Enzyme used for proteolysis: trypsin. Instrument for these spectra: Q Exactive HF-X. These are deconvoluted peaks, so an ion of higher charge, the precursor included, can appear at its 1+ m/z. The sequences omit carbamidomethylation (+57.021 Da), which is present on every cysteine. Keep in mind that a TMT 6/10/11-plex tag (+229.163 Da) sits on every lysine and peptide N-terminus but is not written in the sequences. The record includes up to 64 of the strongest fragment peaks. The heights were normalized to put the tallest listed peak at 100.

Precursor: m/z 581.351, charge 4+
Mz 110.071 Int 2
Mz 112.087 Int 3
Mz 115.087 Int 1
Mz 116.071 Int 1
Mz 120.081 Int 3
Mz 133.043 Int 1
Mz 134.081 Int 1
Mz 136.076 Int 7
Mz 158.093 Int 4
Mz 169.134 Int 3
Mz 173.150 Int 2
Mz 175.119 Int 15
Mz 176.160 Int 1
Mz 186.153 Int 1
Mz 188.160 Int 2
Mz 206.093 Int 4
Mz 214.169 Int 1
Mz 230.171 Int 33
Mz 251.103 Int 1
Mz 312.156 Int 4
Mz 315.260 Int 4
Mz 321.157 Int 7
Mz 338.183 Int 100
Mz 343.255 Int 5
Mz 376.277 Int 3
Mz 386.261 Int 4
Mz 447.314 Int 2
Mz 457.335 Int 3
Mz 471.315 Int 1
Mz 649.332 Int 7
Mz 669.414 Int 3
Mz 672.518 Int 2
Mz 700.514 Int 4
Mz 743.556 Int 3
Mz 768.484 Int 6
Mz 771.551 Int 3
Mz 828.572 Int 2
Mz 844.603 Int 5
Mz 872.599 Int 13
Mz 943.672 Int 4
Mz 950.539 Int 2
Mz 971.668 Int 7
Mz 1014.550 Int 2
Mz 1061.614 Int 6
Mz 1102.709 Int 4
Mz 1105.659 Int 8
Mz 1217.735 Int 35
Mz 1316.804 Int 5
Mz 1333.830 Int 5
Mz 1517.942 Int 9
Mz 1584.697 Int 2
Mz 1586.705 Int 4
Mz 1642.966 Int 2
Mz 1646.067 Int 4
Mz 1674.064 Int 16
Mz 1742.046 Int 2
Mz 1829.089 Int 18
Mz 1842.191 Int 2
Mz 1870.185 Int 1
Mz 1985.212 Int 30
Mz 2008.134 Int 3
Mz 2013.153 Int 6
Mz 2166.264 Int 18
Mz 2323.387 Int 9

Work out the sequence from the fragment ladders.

The neutral mass of the precursor (m/z 581.351, 4+) is 2321.375 Da.

Take water plus a proton (19.018) as the start and read the y series from the C-terminus:
y1 175.119: +156.101 = R
y2 338.183: +163.064 = Y
y 649.332: +311.149 = a gap, not read here
y 1105.659: +456.327 = a gap consistent with K(+229.16) + V
Intact peptide (MH+) less the final y ion: 1216.72 = a gap, not read here

The b series goes from the N-terminus, and its starting value is a proton (1.007):
b1 343.255: +342.248 = L/I with the terminal +229.16
b2 700.514: +357.259 = K(+229.16)
b3 771.551: +71.037 = A
b4 872.599: +101.048 = T
b5 971.668: +99.069 = V
b6 1102.709: +131.041 = M
b7 1217.735: +115.026 = D
b8 1316.804: +99.069 = V
b9 1674.064: +357.260 = K(+229.16)
b11 1870.185: +196.121 = a gap consistent with P + V
b12 1985.212: +115.027 = D
MH+ - H2O - last b ion: 319.16 = a gap consistent with R + Y

These steps get as far as LKATVMDVK[196.121 Da]DYR, leaving the gaps open. L is written for L/I.

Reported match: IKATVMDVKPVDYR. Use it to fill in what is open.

Gap 196.121 -> PV (196.121)
The peptide's calculated mass is 2321.375 Da.

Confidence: 99%
Marked peaks: [(112.09, "R-17 immonium"), (136.08, "Y immonium"), (158.09, "y1-17"), (175.12, "y1"), (230.17, "intact tag"), (312.16, "internal PVD"), (315.26, "a1"), (321.16, "y2-17"), (338.18, "y2"), (343.26, "b1"), (457.34, "internal VK"), (649.33, "y5"), (669.41, "internal DVKP"), (672.52, "a2"), (700.51, "b2"), (743.56, "a3"), (771.55, "b3"), (844.60, "a4"), (872.60, "b4"), (943.67, "a5"), (971.67, "b5"), (1102.71, "b6"), (1105.66, "y7"), (1217.74, "b7"), (1316.80, "b8"), (1646.07, "a9"), (1674.06, "b9"), (1842.19, "a11"), (1870.19, "b11"), (1985.21, "b12")]